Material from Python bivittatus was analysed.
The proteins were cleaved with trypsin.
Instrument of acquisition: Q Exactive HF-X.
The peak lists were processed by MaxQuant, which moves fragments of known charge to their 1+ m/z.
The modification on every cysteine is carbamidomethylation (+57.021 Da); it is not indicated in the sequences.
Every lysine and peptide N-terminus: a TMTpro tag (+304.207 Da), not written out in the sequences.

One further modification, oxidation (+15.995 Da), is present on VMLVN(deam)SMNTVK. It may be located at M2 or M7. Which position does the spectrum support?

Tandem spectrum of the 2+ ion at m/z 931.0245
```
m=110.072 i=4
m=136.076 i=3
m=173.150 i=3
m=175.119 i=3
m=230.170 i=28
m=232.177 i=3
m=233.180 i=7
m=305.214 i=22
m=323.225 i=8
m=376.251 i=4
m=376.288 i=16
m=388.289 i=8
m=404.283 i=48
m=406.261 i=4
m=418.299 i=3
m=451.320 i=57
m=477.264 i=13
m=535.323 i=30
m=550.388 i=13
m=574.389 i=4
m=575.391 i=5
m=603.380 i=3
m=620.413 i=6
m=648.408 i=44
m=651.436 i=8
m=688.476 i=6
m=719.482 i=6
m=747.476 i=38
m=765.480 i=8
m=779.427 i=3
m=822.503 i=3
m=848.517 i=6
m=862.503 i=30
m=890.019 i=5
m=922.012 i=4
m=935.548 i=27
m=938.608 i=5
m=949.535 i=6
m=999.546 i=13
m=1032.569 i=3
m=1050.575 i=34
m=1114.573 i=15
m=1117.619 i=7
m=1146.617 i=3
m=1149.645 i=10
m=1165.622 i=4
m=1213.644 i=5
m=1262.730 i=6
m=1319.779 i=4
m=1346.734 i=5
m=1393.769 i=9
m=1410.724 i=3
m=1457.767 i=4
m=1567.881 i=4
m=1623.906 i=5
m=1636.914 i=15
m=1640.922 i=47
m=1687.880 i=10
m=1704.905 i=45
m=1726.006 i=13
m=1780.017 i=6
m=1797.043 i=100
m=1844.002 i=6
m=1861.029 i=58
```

Result: site M7, VMLVN(deam)SM(ox)NTVK. The ion evidence from b_2 at 535.323, b_3 at 648.408 and b_5 at 862.503 matches a modified M7 and not a modification on M2.

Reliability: 99%
Peak annotations: intact tag 305.214; a_1 376.288; b_1 404.283; y_1 451.320; b_2 535.323; y_2 550.388; a_3 620.413; b_3 648.408; y_3 651.436; a_4 719.482; b_4 747.476; y_4 765.480; y_5-CH4SO 848.517; b_5 862.503; prec-H2O++ 922.012; y_6-CH4SO 935.548; b_6 949.535; y_6 999.546; b_7-CH4SO 1032.569; y_7-CH4SO 1050.575; y_7 1114.573; b_8-CH4SO 1146.617; y_8-CH4SO 1149.645; y_8 1213.644; y_9-CH4SO 1262.730; b_10-CH4SO 1346.734; y_10-CH4SO 1393.769; b_10 1410.724; y_10 1457.767